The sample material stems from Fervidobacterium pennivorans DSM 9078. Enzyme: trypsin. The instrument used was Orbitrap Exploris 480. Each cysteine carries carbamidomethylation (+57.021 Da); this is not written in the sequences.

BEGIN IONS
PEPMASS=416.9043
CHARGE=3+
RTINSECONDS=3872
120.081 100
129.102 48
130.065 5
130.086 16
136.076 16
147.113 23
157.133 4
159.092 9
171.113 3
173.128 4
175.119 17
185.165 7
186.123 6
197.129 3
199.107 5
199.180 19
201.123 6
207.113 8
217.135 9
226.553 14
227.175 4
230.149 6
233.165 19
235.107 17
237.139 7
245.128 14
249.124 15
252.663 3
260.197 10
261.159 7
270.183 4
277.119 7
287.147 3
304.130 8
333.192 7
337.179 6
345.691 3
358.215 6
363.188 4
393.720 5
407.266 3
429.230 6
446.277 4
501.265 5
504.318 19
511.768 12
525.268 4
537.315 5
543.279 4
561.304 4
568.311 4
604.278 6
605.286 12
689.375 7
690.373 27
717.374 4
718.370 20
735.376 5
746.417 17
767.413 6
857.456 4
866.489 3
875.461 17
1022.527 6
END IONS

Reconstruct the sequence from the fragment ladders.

Since the precursor at m/z 416.9043 has charge 3+, its neutral mass is 1247.691 Da.

Reading the y ions from the C-terminus, with water plus a proton (19.018) as the start:
y1 147.113: +128.095 = K
y2 333.192: +186.079 = W
y3 446.277: +113.085 = L/I
y4 561.304: +115.027 = D
y6 746.417: +185.113 = possibly G + K
y7 875.461: +129.044 = E
y8 1022.527: +147.066 = F
Final y -> MH+: 226.17 = a mass that would fit L/I + L/I

Partial sequence: [gap 226.17]FE[gap 185.113]DLWK. L stands for leucine or isoleucine, which have the same mass.

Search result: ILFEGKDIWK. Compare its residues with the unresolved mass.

- IL: calculated 226.168, observed 226.17
- GK: calculated 185.116, observed 185.113
Whole peptide: calculated 1247.691 Da, measured 1247.691.

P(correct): 99%
What each peak is: 120.08 is Imm-F | 129.10 is y1-H2O | 130.09 is y1-NH3 | 147.11 is y1 | 159.09 is Imm-W | 199.18 is a2 | 227.18 is b2 | 333.19 is y2 | 429.23 is y7-H2O++ | 446.28 is y3 | 511.77 is y8++ | 543.28 is b9-NH3++ | 561.30 is y4 | 568.31 is y9++ | 746.42 is y6 | 857.46 is y7-H2O | 875.46 is y7 | 1022.53 is y8